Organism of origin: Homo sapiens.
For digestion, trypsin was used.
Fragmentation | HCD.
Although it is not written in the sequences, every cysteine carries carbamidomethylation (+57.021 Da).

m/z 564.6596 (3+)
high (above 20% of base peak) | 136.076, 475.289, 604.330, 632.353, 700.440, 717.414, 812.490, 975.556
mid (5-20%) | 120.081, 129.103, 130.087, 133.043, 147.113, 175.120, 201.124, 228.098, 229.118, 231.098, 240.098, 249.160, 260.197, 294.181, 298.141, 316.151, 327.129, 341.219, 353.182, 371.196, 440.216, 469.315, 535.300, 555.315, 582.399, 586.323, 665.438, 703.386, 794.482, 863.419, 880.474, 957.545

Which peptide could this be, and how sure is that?
1. KLNLLTEYIEGGTLK - confident

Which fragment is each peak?
y1-H2O at 129.103, y1-NH3 at 130.087, imm(Y) at 136.076, y1 at 147.113, y4-NH3++ at 201.124, internal TE at 231.098, y2 at 260.197, internal LNL at 341.219, b4 at 469.315, y5 at 475.289, b5 at 582.399, y6-H2O at 586.323, y6 at 604.330, b6-H2O at 665.438, y7 at 717.414, b7-H2O at 794.482, b7 at 812.490, y8 at 880.474, b8-H2O at 957.545, b8 at 975.556

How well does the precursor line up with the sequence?
Theory gives m/z 564.6575; the error is then +3.8 ppm.